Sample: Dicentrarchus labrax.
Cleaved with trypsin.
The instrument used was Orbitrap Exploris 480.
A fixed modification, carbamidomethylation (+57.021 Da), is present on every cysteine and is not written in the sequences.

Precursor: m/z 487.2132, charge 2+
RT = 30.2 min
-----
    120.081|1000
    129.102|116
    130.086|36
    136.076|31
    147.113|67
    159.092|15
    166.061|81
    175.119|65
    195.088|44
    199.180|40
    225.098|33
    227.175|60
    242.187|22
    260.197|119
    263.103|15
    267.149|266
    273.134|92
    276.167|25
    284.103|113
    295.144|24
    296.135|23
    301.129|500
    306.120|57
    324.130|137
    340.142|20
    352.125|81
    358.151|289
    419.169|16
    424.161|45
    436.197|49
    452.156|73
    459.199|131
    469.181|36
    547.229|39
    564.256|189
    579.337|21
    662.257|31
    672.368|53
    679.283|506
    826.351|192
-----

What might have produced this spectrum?
FFDQCTR
Estimated probability: 99%
Close rivals: -

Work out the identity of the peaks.
175.119  y1 +R
276.167  y2 +T
436.197  y3 +C
564.256  y4 +Q
679.283  y5 +D
340.142  y5++
826.351  y6 +F
295.144  b2 +FF
419.169  y3-NH3
547.229  y4-NH3
662.257  y5-NH3
267.149  a2
263.103  FD internal
120.081  immonium F

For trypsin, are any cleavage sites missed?
There are none.

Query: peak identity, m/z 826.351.
Assignment for m/z 826.351: y6, i.e. the last 6 residues (FDQCTR), charge 1+.